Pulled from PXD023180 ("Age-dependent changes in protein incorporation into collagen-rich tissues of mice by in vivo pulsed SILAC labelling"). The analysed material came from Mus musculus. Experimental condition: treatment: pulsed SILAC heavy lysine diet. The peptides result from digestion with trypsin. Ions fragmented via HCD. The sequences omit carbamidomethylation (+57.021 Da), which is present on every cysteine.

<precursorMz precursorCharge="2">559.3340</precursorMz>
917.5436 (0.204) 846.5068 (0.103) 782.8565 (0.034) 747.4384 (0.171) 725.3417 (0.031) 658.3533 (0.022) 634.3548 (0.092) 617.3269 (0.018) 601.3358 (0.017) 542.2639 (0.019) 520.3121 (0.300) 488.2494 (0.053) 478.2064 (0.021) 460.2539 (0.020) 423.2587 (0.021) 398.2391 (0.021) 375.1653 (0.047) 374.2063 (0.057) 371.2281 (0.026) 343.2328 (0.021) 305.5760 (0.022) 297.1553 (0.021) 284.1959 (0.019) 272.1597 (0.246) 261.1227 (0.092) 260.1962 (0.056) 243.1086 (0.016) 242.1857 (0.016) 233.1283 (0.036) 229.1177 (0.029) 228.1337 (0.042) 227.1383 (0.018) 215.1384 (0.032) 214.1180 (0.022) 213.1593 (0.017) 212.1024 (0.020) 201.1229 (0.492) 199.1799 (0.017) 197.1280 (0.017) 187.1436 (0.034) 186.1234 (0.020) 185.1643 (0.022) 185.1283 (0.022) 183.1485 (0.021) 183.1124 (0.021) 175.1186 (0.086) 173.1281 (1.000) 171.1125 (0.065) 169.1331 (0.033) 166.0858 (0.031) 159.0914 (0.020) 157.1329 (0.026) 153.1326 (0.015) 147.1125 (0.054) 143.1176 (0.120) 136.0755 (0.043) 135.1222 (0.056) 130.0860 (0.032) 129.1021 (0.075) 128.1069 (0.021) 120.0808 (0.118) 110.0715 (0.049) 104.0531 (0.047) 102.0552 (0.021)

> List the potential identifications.
SLAVLNPYIK
Probability: 99%

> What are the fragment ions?
129.1021,y1-H2O
130.0860,y1-NH3
136.0755,Y immonium
143.1176,int(AV-CO)
147.1125,y1
157.1329,int(LA-CO)
171.1125,int(AV)
173.1281,a2
183.1124,b2-H2O
185.1283,int(LA)
185.1643,int(VL-CO)
201.1229,b2
212.1024,int(NP)
213.1593,int(VL)
228.1337,int(LN)
233.1283,int(PY-CO)
242.1857,y2-H2O
260.1962,y2
261.1227,int(PY)
272.1597,b3
284.1959,int(LAV)
343.2328,a4
371.2281,b4
374.2063,int(PYI)
375.1653,int(NPY)
398.2391,int(AVLN)
423.2587,y3
488.2494,int(LNPY)
520.3121,y4
617.3269,y5-NH3
634.3548,y5
747.4384,y6
846.5068,y7
917.5436,y8

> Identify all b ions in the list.
b2, b3 and b4.

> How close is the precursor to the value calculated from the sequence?
The theoretical m/z is 559.3344, which gives an error of -0.8 ppm.

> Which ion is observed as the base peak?
At m/z 173.1281 the ion is a2, which denotes the first 2 residues (SL), charge 1+, minus CO.

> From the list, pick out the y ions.
y1, y2, y3, y4, y5, y6, y7 and y8.